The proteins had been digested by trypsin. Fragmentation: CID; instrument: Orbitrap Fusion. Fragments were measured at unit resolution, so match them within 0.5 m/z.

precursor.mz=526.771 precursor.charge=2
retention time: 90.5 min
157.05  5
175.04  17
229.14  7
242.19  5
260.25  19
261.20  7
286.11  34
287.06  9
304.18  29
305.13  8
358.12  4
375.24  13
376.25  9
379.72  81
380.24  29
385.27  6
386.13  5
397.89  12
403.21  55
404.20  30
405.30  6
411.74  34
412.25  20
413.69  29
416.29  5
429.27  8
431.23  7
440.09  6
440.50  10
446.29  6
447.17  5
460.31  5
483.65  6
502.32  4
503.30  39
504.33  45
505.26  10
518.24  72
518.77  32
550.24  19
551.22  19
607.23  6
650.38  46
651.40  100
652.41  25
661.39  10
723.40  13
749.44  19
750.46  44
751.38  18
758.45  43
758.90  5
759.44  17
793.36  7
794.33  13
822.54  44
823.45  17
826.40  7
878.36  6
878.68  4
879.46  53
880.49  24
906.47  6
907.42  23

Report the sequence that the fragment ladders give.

The precursor has m/z 526.771 and charge 2+, which gives a neutral mass of 1051.527 Da.

y ladder (C-terminus first), start = water + proton (19.018):
y2 260.25: +241.23 = possibly K/Q + L/I
y3 446.29: +186.04 = W
y4 503.30: +57.01 = G
y5 650.38: +147.08 = F
y6 749.44: +99.06 = V
Interval from the last y ion to the full peptide (MH+): 303.09 = possibly F + R, or M(+15.99) + R

From the N-terminus, the b series, with one proton (1.007) as its origin:
b2 175.04: +174.03 = a gap consistent with S + S
b3 304.18: +129.14 = E
b4 403.21: +99.03 = V
b5 550.24: +147.03 = F
b6 607.23: +56.99 = G
b7 793.36: +186.13 = W
b8 906.47: +113.11 = L/I
From the last b ion to the whole peptide (MH+, less water): 128.05 = K/Q

Together the steps give {174.03}EVFGWL(K/Q), with each open stretch written as its mass. L = Leu or Ile.

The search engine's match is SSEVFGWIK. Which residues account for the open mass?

174.03 = SS (calculated 174.064)
The peptide's calculated mass is 1051.534 Da.

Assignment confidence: 99%
Fragment assignments:
  157.05 b2-H2O+
  175.04 b2+
  242.19 y2-H2O+
  260.25 y2+
  286.11 b3-H2O+
  304.18 b3+
  375.24 y6++ or a4+
  385.27 b4-H2O+
  403.21 b4+
  429.27 y3-NH3+
  446.29 y3+
  503.30 y4+
  518.24 p-H2O++
  550.24 b5+
  607.23 b6+
  650.38 y5+
  749.44 y6+
  793.36 b7+
  906.47 b8+